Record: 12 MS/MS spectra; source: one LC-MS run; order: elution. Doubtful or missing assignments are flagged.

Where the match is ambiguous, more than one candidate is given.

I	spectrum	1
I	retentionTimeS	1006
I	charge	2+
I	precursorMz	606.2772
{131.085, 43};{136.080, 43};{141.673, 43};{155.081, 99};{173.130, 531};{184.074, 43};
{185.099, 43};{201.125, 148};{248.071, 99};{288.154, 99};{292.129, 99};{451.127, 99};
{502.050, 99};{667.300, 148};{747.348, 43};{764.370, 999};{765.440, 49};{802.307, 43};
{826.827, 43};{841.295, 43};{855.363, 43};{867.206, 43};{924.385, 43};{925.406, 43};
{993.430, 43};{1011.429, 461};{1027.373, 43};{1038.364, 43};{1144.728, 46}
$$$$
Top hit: TVSC(+57.02)PGGTNYR
Confidence: 0.90
Source protein: Thaumatin-like pathogenesis-related protein 4-like precursor (LOC101511048, O81927); Position in protein: 160-170; Observed mass: 1210.540 Da
Peak identities: {"internal PG": 155.081, "a2": 173.130, "b2": 201.125, "internal SC(+57.02)": 248.071, "b3": 288.154, "y7-17": 747.348, "y7": 764.370, "y8": 924.385, "y9-18": 993.430, "y9": 1011.429}

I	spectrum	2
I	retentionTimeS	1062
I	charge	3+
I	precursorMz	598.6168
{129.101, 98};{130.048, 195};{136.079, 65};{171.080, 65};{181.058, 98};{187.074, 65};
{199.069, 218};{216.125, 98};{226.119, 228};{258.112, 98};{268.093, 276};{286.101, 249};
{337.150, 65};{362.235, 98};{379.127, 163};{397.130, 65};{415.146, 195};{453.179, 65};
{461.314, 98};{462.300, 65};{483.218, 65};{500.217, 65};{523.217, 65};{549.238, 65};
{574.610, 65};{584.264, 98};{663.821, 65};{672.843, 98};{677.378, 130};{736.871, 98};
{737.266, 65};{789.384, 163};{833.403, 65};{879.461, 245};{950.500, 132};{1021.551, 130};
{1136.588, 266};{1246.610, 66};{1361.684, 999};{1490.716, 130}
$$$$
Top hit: (+42.01)-SSSEPQDAATTSEVSKK
Confidence: 0.99
Source protein: aspartate--tRNA ligase (LOC101508623, A0A1S2YZP7); Position in protein: 2-18; Observed mass: 1792.829 Da
Peak identities: {"y1-18": 129.101, "b1": 130.048, "b2-18": 199.069, "internal PQ": 226.119, "b3-18": 286.101, "y3": 362.235, "b4-18": 415.146, "y4": 461.314, "internal PQDAA": 483.218, "internal PQDAAT": 584.264, "y13-17(2+)": 672.843, "y6": 677.378, "y14-18(2+)": 736.871, "y15(2+)": 789.384, "y8": 879.461, "y9": 950.500, "y10": 1021.551, "y11": 1136.588, "y12-18": 1246.610, "y13": 1361.684, "y14": 1490.716}

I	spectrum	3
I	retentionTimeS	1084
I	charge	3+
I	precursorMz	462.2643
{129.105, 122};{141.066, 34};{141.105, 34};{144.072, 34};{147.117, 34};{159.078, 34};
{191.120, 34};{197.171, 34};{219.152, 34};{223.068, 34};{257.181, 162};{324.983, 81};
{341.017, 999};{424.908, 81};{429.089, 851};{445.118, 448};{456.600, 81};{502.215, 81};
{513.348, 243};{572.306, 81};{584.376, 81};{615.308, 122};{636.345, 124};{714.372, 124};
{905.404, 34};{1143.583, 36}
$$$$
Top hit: IKEEDVSAPLRK
Confidence: 0.90
Observed mass: 1383.771 Da
Peak identities: {"y4(2+)": 257.181, "internal KEED": 502.215, "y4": 513.348, "y10(2+)": 572.306, "b5": 615.308, "y11(2+)": 636.345, "b6": 714.372, "y10": 1143.583}

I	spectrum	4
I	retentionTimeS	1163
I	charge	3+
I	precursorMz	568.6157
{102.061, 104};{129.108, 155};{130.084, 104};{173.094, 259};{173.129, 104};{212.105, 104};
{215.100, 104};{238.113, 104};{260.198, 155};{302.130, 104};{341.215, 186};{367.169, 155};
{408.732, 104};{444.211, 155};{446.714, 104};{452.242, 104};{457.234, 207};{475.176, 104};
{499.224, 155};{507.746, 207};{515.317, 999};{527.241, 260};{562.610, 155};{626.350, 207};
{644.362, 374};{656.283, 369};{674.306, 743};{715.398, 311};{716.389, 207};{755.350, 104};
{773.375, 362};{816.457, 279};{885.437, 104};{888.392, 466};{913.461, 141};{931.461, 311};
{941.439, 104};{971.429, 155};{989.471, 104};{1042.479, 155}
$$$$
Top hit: KAEDTEVDTAEPSAIK
Confidence: 0.99
Source protein: AP-2 complex subunit alpha (LOC101491704, A0A1S2XG74); Position in protein: 606-621; Observed mass: 1702.825 Da
Peak identities: {"y1-17": 130.084, "internal TA": 173.094, "y2": 260.198, "y8(2+)": 408.732, "b4": 444.211, "y9-18(2+)": 457.234, "y5": 515.317, "b5-18": 527.241, "p-18(3+)": 562.610, "y6-18": 626.350, "y6": 644.362, "b6-18": 656.283, "b6": 674.306, "y7": 715.398, "b7-18": 755.350, "b7": 773.375, "y8": 816.457, "b8": 888.392, "y9-18": 913.461, "y9": 931.461, "b9-18": 971.429, "b10-18": 1042.479}

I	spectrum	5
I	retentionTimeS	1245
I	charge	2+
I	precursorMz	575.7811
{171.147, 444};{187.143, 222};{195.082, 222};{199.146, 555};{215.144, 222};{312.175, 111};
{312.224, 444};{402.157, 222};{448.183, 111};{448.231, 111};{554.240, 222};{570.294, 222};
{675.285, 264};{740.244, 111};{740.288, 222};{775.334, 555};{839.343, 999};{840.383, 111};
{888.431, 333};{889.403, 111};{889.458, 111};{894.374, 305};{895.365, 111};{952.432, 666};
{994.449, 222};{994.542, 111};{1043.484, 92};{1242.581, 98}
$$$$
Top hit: VVIVEEC(+57.02)M(+15.99)R
Confidence: 0.70
Observed mass: 1149.548 Da
Peak identities: {"a2": 171.147, "b2": 199.146, "b3": 312.224, "y6": 839.343, "y7": 952.432}

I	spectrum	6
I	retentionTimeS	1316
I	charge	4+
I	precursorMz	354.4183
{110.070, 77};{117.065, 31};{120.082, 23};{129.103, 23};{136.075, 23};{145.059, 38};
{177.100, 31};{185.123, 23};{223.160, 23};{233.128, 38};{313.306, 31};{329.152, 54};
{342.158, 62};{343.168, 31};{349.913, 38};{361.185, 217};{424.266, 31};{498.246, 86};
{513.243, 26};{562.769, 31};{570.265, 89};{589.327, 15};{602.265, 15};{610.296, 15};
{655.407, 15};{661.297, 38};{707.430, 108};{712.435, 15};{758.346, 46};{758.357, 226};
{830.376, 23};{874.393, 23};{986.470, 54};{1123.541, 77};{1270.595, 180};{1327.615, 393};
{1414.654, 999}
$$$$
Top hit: SGFHIDPYHGER
Confidence: 0.99
Observed mass: 1413.644 Da
Peak identities: {"imm H": 110.070, "a2": 117.065, "imm F": 120.082, "imm Y": 136.075, "b2": 145.059, "b6(2+)": 329.152, "internal GFH": 342.158, "y3-18": 343.168, "p-18(4+)": 349.913, "y3": 361.185, "y4": 498.246, "internal FHID": 513.243, "y5": 661.297, "y6": 758.357, "y8": 986.470, "y9": 1123.541, "y10": 1270.595, "y11": 1327.615, "p": 1414.654}

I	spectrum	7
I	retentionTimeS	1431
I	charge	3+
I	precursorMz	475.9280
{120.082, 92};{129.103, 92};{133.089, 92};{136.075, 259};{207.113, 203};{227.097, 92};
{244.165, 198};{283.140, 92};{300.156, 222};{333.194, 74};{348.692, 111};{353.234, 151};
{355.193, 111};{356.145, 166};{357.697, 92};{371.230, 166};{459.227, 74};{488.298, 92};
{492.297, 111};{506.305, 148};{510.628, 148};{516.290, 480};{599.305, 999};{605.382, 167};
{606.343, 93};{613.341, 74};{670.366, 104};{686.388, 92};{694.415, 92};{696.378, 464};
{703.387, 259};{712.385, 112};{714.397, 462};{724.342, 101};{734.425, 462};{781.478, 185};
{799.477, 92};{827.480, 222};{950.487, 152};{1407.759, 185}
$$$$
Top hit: RPVYPTLPEEPK
Confidence: 0.99
Source protein: UBX domain-containing protein (LOC101490657, A0A1S2YTE1); Position in protein: 365-376; Observed mass: 1424.762 Da
Peak identities: {"y1-18": 129.103, "imm Y": 136.075, "y2": 244.165, "y5(2+)": 300.156, "b6-18(2+)": 348.692, "b3": 353.234, "y3-18": 355.193, "internal PEE": 356.145, "b6(2+)": 357.697, "a4": 488.298, "b4": 516.290, "y5": 599.305, "b5": 613.341, "b6-18": 696.378, "y6": 712.385, "b6": 714.397, "a7": 799.477, "b7": 827.480}

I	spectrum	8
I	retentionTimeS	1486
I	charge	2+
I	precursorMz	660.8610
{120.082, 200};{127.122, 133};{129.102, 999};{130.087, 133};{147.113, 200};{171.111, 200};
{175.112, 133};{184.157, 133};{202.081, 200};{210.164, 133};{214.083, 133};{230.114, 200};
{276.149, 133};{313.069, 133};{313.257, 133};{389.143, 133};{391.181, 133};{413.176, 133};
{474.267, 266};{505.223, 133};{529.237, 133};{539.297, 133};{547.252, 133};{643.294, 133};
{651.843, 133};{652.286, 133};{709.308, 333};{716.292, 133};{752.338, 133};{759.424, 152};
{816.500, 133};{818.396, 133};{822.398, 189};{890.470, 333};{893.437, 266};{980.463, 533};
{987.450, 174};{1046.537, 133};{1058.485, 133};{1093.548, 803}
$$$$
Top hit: KVLSALGFNDEK
Confidence: 0.99
Source protein: ATP-dependent Clp protease ATP-binding subunit CLPT1, chloroplastic (LOC101512293, A0A1S2Z4K1); Position in protein: 210-221; Observed mass: 1319.707 Da
Peak identities: {"imm F": 120.082, "y1-18": 129.102, "y1-17": 130.087, "y1": 147.113, "internal LG": 171.111, "a3": 313.257, "y3": 391.181, "y4": 505.223, "p-18(2+)": 651.843, "y5": 652.286, "y6": 709.308, "b8": 816.500, "y7": 822.398, "y8": 893.437, "y9": 980.463, "y10": 1093.548}

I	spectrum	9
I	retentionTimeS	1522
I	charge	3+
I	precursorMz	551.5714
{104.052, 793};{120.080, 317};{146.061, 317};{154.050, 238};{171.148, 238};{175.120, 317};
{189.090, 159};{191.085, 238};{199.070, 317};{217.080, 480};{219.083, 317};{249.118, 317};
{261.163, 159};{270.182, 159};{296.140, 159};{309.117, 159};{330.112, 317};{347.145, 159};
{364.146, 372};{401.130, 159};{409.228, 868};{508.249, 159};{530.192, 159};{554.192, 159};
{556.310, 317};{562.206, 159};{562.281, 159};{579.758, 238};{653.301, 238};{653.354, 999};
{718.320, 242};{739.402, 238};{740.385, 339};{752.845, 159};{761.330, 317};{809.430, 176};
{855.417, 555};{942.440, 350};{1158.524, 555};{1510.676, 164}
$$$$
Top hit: MSEFSESDSPFPHR
Confidence: 0.99
Source protein: Berberine bridge enzyme-like 13 (LOC101502042, A0A1S2YHP6); Position in protein: 412-425; Observed mass: 1651.692 Da
Peak identities: {"imm M": 104.052, "imm F": 120.080, "y1": 175.120, "a2": 191.085, "b2": 219.083, "b3-18": 330.112, "y3": 409.228, "y10(2+)": 579.758, "y11(2+)": 653.301, "y5": 653.354, "y6": 740.385, "y13(2+)": 761.330, "y7": 855.417, "y8": 942.440, "y10": 1158.524}

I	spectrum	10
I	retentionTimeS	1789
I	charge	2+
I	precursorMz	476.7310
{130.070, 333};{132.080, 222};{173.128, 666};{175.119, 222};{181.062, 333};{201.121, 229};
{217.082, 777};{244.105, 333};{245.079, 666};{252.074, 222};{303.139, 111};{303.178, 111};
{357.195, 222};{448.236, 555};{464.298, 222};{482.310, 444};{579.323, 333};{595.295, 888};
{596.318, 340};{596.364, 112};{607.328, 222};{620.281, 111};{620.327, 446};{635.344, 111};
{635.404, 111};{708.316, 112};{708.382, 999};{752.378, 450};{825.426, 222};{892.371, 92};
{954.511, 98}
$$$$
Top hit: DELFC(+57.02)IR
Confidence: 0.95
Source protein: Ran-binding protein 1 homolog b-like (LOC101507905, A0A1S2XY88); Position in protein: 130-136; Observed mass: 951.447 Da
Peak identities: {"y1": 175.119, "a2": 217.082, "b2": 245.079, "y3": 448.236, "y4": 595.295, "y5": 708.382}

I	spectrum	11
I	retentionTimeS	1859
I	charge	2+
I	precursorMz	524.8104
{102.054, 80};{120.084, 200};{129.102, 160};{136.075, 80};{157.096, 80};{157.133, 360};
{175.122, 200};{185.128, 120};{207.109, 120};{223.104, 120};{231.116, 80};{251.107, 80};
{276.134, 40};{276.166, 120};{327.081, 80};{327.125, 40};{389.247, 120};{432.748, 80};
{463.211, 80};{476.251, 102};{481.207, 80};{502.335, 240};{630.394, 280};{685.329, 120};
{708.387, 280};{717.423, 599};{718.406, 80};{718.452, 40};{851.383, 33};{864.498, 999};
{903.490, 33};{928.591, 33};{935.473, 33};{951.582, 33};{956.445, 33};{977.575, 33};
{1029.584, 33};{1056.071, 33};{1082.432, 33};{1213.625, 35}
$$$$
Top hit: ALFSQIITR
Confidence: 0.99
Source protein: Uncharacterized protein At5g02240-like (LOC101510337, A0A1S2XP83); Position in protein: 316-324; Observed mass: 1047.606 Da
Peak identities: {"a2": 157.133, "y1": 175.122, "b2": 185.128, "y2": 276.166, "y3": 389.247, "y7(2+)": 432.748, "internal LFSQ": 476.251, "y4": 502.335, "y5": 630.394, "y6": 717.423, "y7": 864.498, "y8": 977.575}

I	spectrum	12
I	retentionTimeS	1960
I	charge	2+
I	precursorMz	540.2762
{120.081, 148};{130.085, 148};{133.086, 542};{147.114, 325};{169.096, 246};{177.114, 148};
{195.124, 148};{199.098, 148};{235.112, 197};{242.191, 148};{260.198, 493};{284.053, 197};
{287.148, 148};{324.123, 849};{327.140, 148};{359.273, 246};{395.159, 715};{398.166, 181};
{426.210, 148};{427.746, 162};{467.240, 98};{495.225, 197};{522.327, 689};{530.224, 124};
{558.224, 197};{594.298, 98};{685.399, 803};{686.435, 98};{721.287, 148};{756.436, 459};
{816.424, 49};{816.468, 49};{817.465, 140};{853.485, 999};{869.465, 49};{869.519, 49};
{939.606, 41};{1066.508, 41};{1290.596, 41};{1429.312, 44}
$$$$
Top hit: (-17.03)-QDPAYYVLK
Confidence: 0.99
Source protein: UDP-glucuronate decarboxylase (LOC101500026, A0A1S2YKS4); Position in protein: 156-164; Observed mass: 1078.538 Da
Peak identities: {"y1-17": 130.085, "y1": 147.114, "y2": 260.198, "b3": 324.123, "y3": 359.273, "b4": 395.159, "internal PAYY": 495.225, "y4": 522.327, "a5": 530.224, "b5": 558.224, "internal PAYYV": 594.298, "y5": 685.399, "b6": 721.287, "y6": 756.436, "y7": 853.485}

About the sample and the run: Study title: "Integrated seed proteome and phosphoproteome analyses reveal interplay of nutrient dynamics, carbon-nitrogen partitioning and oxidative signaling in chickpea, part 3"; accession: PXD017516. Species sampled: Cicer arietinum. Phosphoproteome study of chickpea seeds across three sequential developmental phases (nutrient synthesis, accumulation and utilization), spanning the photoheterotrophic developing seed to mature and germinating seeds. TiO2-enriched phosphopeptides from each phase were analysed in triplicate. The protein sample was treated with trypsin for digestion. The instrument was TripleTOF 6600.